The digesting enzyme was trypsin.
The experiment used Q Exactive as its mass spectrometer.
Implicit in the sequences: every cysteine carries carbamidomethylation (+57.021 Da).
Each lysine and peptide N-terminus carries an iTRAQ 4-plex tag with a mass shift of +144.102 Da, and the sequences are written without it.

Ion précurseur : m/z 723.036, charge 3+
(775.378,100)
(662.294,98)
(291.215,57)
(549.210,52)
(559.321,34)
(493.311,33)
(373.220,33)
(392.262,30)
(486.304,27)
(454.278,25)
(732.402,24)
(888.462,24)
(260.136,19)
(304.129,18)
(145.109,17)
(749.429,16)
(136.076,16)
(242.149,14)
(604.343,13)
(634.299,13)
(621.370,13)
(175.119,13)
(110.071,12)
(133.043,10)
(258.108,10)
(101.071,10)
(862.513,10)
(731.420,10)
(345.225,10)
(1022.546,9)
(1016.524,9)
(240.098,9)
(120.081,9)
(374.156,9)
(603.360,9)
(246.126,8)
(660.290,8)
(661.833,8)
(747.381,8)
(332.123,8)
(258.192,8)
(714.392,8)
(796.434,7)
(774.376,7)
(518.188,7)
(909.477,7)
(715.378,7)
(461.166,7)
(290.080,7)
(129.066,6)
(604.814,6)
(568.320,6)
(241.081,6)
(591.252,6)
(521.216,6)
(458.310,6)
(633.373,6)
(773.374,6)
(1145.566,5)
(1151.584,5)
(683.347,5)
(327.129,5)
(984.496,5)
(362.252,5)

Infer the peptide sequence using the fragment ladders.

From precursor m/z 723.036 and charge 3+, the neutral mass comes to 2166.086 Da.

y ions read from the C-terminal end; the starting point is water plus a proton (19.018):
y1 291.215: +272.197 = K(+144.10)
y2 392.262: +101.047 = T
y3 493.311: +101.049 = T
y4 621.370: +128.059 = Q
y5 749.429: +128.059 = Q
y6 862.513: +113.084 = L/I
y7 1022.546: +160.033 = C(+57.02)
y8 1151.584: +129.038 = E
End of the y ladder to MH+: 1015.51 = a gap of unknown composition

b series, read from the N-terminus, starting from a proton (1.007):
b1 260.136: +259.129 = D with the terminal +144.10
b3 549.210: +289.074 = a gap consistent with C(+57.02) + E
b4 662.294: +113.084 = L/I
b5 775.378: +113.084 = L/I
b6 888.462: +113.084 = L/I
b7 1016.524: +128.062 = Q
b8 1145.566: +129.042 = E

From these steps alone: D{289.074}LLLQECLQQTTK. Leu and Ile weigh the same, so both are written L.

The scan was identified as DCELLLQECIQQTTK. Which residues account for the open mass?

C[Carbamidomethyl]E accounts for the 289.074 gap (calc. 289.073).
Peptide mass: 2166.090 Da (calculated).

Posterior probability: 99%
Labelled peaks: 101.071: Imm-Q | 133.043: Imm-C(cam) | 145.109: intact tag | 240.098: int QE-H2O | 242.149: int LQ | 258.108: int QE | 260.136: b1 | 290.080: int CE | 291.215: y1 | 392.262: y2 | 493.311: y3 | 521.216: a3 | 549.210: b3 | 603.360: y4-H2O | 604.343: y4-NH3 | 621.370: y4 | 634.299: a4 | 662.294: b4 | 731.420: y5-H2O | 732.402: y5-NH3 | 747.381: a5 | 749.429: y5 | 775.378: b5 | 862.513: y6 | 888.462: b6 | 1016.524: b7 | 1022.546: y7 | 1145.566: b8 | 1151.584: y8